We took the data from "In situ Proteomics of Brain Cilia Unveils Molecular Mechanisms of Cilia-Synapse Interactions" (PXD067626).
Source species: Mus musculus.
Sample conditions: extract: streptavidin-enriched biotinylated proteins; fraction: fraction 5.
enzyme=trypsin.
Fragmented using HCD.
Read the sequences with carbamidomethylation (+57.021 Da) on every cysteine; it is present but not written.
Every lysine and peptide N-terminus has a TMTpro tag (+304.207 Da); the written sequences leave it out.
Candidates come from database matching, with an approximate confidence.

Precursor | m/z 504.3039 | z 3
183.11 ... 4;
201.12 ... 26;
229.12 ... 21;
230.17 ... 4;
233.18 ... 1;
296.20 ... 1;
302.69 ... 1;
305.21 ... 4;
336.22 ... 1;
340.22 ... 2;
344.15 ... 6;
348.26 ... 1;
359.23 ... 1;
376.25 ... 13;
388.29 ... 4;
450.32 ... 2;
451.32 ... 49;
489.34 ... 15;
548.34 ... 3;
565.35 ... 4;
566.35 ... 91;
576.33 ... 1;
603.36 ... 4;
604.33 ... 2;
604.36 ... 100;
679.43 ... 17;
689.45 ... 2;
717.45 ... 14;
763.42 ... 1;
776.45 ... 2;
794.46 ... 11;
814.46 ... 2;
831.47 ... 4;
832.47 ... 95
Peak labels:
| m/z | ion |
|---|---|
| 201.12 | internal LD-CO |
| 229.12 | internal LD |
| 305.21 | whole tag |
| 340.22 | y3++ |
| 344.15 | internal DID |
| 348.26 | a1 |
| 376.25 | b1 |
| 451.32 | y1 |
| 489.34 | b2 |
| 548.34 | y2-H2O |
| 566.35 | y2 |
| 604.36 | b3 |
| 679.43 | y3 |
| 689.45 | a4 |
| 717.45 | b4 |
| 776.45 | y4-H2O |
| 794.46 | y4 |
| 814.46 | b5-H2O |
| 832.47 | b5 |
Best candidate: ALDIDLDK
Chance of being right: 0.99
Other candidates: none
Error: -0.1 ppm; Intensity explained: 93%; Bonds covered: 7 of 7; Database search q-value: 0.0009; Measured neutral mass: 1509.890 Da; Order not fixed by the main ion series: none